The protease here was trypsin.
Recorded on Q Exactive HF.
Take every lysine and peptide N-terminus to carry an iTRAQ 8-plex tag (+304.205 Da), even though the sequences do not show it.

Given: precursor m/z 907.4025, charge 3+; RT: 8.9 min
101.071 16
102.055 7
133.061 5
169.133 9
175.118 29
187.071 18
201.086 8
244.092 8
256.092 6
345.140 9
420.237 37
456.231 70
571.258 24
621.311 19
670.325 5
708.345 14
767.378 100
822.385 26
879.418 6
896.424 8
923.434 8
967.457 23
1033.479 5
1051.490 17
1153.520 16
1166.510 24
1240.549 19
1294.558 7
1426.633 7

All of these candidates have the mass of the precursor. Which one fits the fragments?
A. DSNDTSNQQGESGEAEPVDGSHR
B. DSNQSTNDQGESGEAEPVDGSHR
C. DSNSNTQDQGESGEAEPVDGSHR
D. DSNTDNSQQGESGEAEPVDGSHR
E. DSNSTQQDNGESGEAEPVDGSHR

DSNSNTQDQGESGEAEPVDGSHR, listed as C.

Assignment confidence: confident, 99%
Peak annotations: y1+ at 175.118, y4+ at 456.231, y5+ at 571.258, y6+ at 670.325, y7+ at 767.378, y8+ at 896.424, y9+ at 967.457, y11+ at 1153.520, y12+ at 1240.549, y14+ at 1426.633, b1+ at 420.237, b3+ at 621.311, b4+ at 708.345, b5+ at 822.385, b6+ at 923.434, b7+ at 1051.490, b8+ at 1166.510, b7-H2O+ at 1033.479, int GE at 187.071, int EA at 201.086, int QD at 244.092, int TQD at 345.140, imm(Q) at 101.071, imm(E) at 102.055